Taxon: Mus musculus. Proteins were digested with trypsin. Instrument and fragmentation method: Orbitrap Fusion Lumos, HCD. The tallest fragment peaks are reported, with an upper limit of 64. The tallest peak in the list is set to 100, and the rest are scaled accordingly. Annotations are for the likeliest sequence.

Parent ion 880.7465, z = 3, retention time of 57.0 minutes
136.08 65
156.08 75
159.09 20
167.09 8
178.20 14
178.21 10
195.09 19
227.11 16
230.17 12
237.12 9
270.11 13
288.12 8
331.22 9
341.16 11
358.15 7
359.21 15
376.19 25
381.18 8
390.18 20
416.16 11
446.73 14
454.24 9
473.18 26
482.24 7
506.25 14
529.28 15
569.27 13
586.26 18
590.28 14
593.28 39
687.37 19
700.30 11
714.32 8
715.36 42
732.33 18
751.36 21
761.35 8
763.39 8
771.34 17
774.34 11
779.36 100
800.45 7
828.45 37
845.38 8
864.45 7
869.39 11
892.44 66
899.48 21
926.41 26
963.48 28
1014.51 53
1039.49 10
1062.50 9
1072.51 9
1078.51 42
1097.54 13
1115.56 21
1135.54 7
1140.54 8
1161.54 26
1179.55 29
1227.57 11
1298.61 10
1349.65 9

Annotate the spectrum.
136.08,Imm-Y
156.08,y(1)
159.09,Imm-W
167.09,int(GH-CO)
195.09,int(GH)
227.11,y(2)
230.17,whole tag
270.11,int(ADT-H2O)
288.12,int(ADT)
331.22,a(1)
341.16,y(3)
358.15,int(GHY)
359.21,b(1)
416.16,int(HYD)
454.24,y(4)
473.18,int(GHYD)
506.25,b(2)
529.28,b(3)-CH4SO
569.27,y(5)
593.28,b(3)
714.32,y(6)-H2O
715.36,b(4)-CH4SO
732.33,y(6)
751.36,a(4)
761.35,b(4)-H2O
779.36,b(4)
828.45,b(5)-CH4SO
864.45,a(5)
869.39,y(7)
892.44,b(5)
899.48,b(6)-CH4SO
926.41,y(8)
963.48,b(6)
1014.51,b(7)-CH4SO
1039.49,y(9)
1078.51,b(7)
1115.56,b(8)-CH4SO
1140.54,y(10)
1161.54,b(8)-H2O
1179.55,b(8)
1227.57,y(11)
1298.61,y(12)
1349.65,b(10)-CH4SO

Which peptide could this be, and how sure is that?
(+229.16)-EM(+15.99)SWIADTYASTIGHYDINAH
Posterior probability: 99%

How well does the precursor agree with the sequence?
Computed m/z 880.7461, giving +0.4 ppm error.

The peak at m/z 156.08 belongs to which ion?
Peak at m/z 156.08, assigned y(1): the last residue (H), charge 1+.

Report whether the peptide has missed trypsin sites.
None present.

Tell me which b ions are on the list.
b1, b2, b3, b4, b5, b6, b7 and b8.